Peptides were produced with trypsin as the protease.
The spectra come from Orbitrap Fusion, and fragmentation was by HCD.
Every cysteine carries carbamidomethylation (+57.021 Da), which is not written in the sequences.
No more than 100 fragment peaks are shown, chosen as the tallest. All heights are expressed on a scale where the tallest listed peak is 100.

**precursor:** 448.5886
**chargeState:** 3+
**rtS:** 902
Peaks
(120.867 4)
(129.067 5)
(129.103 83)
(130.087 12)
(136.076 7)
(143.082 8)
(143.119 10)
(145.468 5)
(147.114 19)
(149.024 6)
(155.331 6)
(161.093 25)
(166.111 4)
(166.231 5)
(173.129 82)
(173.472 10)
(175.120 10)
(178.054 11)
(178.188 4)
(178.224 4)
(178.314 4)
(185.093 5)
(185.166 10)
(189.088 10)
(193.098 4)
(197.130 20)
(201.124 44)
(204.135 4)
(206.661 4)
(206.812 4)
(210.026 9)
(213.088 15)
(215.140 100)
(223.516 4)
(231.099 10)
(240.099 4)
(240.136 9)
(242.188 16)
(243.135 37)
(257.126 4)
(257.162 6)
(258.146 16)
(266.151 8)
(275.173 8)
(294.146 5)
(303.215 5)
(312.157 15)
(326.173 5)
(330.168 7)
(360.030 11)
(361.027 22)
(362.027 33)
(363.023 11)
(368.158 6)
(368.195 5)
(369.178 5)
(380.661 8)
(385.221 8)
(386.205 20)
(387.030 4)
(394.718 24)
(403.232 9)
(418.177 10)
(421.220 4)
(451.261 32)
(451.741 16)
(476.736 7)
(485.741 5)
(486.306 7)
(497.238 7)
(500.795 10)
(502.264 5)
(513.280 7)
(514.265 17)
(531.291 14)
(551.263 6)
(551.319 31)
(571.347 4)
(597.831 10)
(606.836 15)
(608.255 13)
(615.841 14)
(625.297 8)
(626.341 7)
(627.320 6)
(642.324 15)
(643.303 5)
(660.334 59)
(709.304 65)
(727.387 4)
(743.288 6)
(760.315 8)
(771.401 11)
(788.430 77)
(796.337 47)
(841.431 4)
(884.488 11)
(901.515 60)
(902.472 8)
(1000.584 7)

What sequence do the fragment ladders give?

Charge 3+ and m/z 448.5886 put the neutral mass of the precursor at 1342.744 Da.

y series read C-terminus first; origin at water plus a proton (19.018):
y1 147.114: +128.096 = K
y2 275.173: +128.059 = Q
y3 403.232: +128.059 = Q
y4 531.291: +128.059 = Q
y5 660.334: +129.043 = E
y6 788.430: +128.096 = K
y7 901.515: +113.085 = L/I
y8 1000.584: +99.069 = V
Going from the last y ion to the whole peptide (MH+): 343.17 = residues not identified by this step

Together the steps give <gap 343.17>VLKEQQQK, with each open stretch written as its mass. L = Leu or Ile.

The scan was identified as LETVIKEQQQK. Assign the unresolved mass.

343.17: LET, 343.174 by calculation
Whole peptide: calculated 1342.746 Da, measured 1342.744.

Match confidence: 99%
Peak identities: 215.140 a2+, 129.103 y1-H2O+, 173.129 int TV-CO, 788.430 y6+, 901.515 y7+, 660.334 y5+, 201.124 int TV, 243.135 b2+, 451.261 y7++, 551.319 y9++, 394.718 y6++, 386.205 y3-NH3+, 147.114 y1+, 514.265 y4-NH3+, 242.188 int IK, 258.146 y2-NH3+, 312.157 int ETV-H2O, 213.088 int ET-H2O, 642.324 y5-H2O+, 606.836 y10-H2O++, 615.841 y10++, 531.291 y4+, 130.087 y1-NH3+, 771.401 y6-NH3+, 884.488 y7-NH3+, 500.795 y8++, 231.099 int ET, 403.232 y3+, 266.151 y4++, 275.173 y2+, 385.221 y3-H2O+, 330.168 int ETV, 513.280 y4-H2O+, 1000.584 y8+, 257.162 y2-H2O+, 643.303 y5-NH3+, 326.173 b3-H2O+, 257.126 int QQ